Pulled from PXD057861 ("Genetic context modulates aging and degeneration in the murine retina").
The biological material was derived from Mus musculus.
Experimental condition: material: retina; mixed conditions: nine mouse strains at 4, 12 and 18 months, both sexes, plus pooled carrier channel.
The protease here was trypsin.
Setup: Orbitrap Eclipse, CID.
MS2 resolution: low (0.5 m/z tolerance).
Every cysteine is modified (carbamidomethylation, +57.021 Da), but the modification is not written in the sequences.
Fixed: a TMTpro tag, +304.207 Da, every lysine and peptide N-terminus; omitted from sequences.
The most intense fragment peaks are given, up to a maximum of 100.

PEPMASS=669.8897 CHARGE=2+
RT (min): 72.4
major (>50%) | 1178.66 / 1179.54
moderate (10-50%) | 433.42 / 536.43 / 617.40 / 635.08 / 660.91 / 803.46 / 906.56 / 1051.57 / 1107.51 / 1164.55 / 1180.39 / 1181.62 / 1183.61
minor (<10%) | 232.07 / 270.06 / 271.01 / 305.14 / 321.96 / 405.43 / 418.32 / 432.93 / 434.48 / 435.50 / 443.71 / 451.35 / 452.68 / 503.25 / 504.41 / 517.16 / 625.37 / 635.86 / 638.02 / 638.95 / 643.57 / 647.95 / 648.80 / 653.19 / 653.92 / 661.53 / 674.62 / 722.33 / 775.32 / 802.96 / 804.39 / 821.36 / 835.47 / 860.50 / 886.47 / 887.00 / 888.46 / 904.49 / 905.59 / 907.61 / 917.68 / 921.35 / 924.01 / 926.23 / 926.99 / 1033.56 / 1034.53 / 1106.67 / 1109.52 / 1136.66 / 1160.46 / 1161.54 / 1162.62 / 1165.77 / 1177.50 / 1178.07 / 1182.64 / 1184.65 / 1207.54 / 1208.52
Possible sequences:
  QALGETFIR	secure
Modifications: only the fixed ones | Chemical formula: C54[13C]7H100N14[15N]2O17 | Mass error: +1.5 ppm | Intensity explained: 36% | Protein's organism: Mus musculus | Precursor neutral mass: 1337.765 Da | Order not fixed by the main ion series: G4-E5
Fragment ions: 405.43 is a1, 433.42 is b1, 434.48 is b1 iso1, 504.41 is b2, 536.43 is y4, 617.40 is b3, 660.91 is precursor-H2O(2+), 722.33 is y6, 803.46 is b5, 804.39 is b5 iso1, 835.47 is y7, 886.47 is b6-H2O, 904.49 is b6, 905.59 is b6 iso1, 906.56 is y8, 907.61 is y8 iso1, 1033.56 is b7-H2O, 1034.53 is b7-NH3, 1051.57 is b7, 1164.55 is b8